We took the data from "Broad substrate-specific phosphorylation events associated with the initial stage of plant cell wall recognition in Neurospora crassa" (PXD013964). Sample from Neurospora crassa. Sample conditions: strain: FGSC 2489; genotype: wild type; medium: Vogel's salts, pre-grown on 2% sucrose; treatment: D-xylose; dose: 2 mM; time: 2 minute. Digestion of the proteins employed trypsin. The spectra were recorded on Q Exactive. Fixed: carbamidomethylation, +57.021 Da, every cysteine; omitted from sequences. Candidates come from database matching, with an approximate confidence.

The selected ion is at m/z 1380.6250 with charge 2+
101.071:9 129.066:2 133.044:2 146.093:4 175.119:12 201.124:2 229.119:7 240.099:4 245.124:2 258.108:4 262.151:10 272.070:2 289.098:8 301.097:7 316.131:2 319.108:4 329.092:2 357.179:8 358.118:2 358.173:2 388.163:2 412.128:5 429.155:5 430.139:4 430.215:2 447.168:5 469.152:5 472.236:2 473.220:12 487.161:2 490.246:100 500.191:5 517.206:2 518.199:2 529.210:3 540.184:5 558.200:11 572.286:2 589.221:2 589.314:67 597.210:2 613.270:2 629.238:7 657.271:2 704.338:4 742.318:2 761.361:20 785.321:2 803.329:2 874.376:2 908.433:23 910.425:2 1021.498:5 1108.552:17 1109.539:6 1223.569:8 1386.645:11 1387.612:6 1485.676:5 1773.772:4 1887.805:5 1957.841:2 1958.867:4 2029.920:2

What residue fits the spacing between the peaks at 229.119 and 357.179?
The match is glutamine (Q): gap 128.060, residue mass 128.059.

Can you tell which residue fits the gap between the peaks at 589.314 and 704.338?
The gap is 115.024, which matches aspartate (D), residue mass 115.027.

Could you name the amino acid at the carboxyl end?
That is arginine (R).

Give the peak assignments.
y1 at 175.119 | y2 at 262.151 | y4 at 490.246 | y5 at 589.314 | y6 at 704.338 | y7 at 761.361 | y8 at 908.433 | y9 at 1021.498 | y10 at 1108.552 | y11 at 1223.569 | y12 at 1386.645 | y13 at 1485.676 | y15 at 1773.772 | b2 at 229.119 | b3 at 357.179 | b4 at 517.206 | b8 at 803.329 | b9 at 874.376 | y2-NH3 at 245.124 | y4-H2O at 472.236 | y4-NH3 at 473.220 | y5-NH3 at 572.286 | b6-H2O at 657.271 | b8-H2O at 785.321 | a2 at 201.124 | internal GA at 129.066 | internal EQ-H2O at 240.099 | internal EQ at 258.108 | internal QC at 289.098 | internal CGT-H2O at 301.097 | internal PMS at 316.131 | internal CGT at 319.108 | internal CQV at 388.163 | internal QCGT at 447.168 | Imm-Q at 101.071 | Imm-C(cam) at 133.044

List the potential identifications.
VEQCGTGAALCQVYDSIFGDVPMSR (very high, 99%)

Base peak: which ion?
At m/z 490.246: y4, corresponding to the last 4 residues (PMSR), charge 1+.